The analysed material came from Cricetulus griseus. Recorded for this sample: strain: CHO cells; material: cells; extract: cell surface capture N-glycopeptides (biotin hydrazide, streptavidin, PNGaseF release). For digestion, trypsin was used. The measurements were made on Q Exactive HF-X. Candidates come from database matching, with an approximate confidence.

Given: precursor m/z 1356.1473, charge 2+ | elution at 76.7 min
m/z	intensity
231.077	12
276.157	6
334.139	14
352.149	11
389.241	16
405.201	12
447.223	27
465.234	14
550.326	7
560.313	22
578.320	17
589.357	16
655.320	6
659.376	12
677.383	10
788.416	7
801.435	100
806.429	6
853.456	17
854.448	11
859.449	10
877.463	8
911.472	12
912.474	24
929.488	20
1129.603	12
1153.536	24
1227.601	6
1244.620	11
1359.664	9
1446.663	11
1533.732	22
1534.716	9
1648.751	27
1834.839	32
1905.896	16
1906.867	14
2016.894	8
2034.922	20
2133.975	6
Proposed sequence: SYTLLVEAWDSSN[Deamidated]DTVQPDSIIEK
How sure: almost certain, 98%
Calculated mass: 2710.2861 Da
Intensity explained: 82%
Bonds covered: 16 of 23
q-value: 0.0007
Order taken from the database: S1-T3, T15-V16, P18-D19, S20-I21, E23-K24
Fragment ions: y7 at 801.435 | y16 at 1834.839 | b4-H2O at 447.223 | y15 at 1648.751 | y8-NH3 at 912.474 | b5-H2O at 560.313 | y14 at 1533.732 | y8 at 929.488 | y18 at 2034.922 | b5 at 578.320 | y3 at 389.241 | y5 at 589.357 | y17 at 1905.896 | b3-H2O at 334.139 | b4 at 465.234 | y8-H2O at 911.472 | b6-H2O at 659.376 | y10 at 1129.603 | b3 at 352.149 | y11 at 1244.620 | b8-H2O at 859.449 | b6 at 677.383 | y12 at 1359.664 | b8 at 877.463 | y18-H2O at 2016.894 | b7-H2O at 788.416 | a5 at 550.326 | y2 at 276.157 | y11-NH3 at 1227.601 | b7 at 806.429 | y19 at 2133.975